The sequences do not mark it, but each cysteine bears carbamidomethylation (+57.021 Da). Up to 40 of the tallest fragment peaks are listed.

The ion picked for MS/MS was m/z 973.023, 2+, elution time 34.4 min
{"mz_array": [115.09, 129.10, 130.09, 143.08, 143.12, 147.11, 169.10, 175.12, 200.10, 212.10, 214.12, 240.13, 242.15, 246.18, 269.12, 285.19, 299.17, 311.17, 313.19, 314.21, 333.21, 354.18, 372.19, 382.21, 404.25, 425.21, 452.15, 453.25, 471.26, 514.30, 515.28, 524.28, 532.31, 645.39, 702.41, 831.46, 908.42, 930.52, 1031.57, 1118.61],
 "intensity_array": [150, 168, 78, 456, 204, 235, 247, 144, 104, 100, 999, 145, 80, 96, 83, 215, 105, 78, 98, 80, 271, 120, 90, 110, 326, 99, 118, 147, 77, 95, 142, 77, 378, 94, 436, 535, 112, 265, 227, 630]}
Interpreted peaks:
mz,ion
147.11,y1
246.18,y2
333.21,y3
404.25,y4
532.31,y5
645.39,y6
702.41,y7
831.46,y8
930.52,y9
1031.57,y10
1118.61,y11
143.08,b2
214.12,b3
313.19,b4
471.26,b6
129.10,y1-H2O
130.09,y1-NH3
514.30,y5-H2O
515.28,y5-NH3
453.25,b6-H2O
524.28,b7-H2O
115.09,a2
285.19,a4
200.10,internal QA
242.15,internal IQ
299.17,internal GIQ
Best candidate: AAAVGTANK[Carbamyl]STVEGIQASVK [99%]
Modified residues: carbamylation on K9
Share of listed intensity explained: 79%
Bond coverage: 15 of 19
From protein: Vinculin (VCL, P18206)
Residues: 647-666
Protein's organism: Homo sapiens
Residues whose order the peaks leave open: G5-T6, A7-K9

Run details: The sample material stems from Homo sapiens. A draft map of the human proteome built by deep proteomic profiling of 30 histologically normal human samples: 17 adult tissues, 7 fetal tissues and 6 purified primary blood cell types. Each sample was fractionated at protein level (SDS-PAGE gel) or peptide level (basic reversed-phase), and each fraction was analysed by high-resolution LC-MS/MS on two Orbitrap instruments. Conditions of this sample: clinical group: histologically normal; time: adult; material: platelets; extract: SDS-PAGE gel protein fractionation; method: gel fractionation, LTQ Orbitrap Velos; fraction: 34. Enzyme used for proteolysis: trypsin. MS2 fragmentation method: HCD.